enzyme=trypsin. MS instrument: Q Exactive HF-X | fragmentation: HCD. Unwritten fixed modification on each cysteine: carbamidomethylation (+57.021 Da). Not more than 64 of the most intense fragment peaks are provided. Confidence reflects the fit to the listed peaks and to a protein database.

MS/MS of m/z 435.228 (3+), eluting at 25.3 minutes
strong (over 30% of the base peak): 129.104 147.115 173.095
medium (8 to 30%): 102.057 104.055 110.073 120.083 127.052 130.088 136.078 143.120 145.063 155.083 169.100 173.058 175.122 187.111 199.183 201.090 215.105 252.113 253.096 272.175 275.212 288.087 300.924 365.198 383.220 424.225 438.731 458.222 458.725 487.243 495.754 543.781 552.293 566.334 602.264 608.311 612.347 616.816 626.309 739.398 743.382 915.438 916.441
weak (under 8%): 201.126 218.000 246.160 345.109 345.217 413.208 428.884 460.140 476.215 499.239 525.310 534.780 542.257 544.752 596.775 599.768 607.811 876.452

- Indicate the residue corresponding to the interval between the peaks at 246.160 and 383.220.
  The gap comes to 137.060. The residue that fits is histidine (H), residue mass 137.059.

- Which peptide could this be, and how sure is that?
  1) AEINHLNEHAR, probability 99%

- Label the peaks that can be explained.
  175.12 (y1), 246.16 (y2), 383.22 (y3), 626.31 (y5), 739.40 (y6), 876.45 (y7), 438.73 (y7^2), 495.75 (y8^2), 552.29 (y9^2), 616.82 (y10^2), 201.09 (b2), 487.24 (y8-NH3^2), 543.78 (y9-NH3^2), 607.81 (y10-H2O^2), 608.31 (y10-NH3^2), 173.10 (a2), 365.20 (int INH), 102.06 (E immonium), 110.07 (H immonium)

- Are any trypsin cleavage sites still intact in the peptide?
  Count: 0.

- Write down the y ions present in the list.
  y1, y2, y3, y5, y6, y7, y8, y9 and y10.

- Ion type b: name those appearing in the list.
  b2.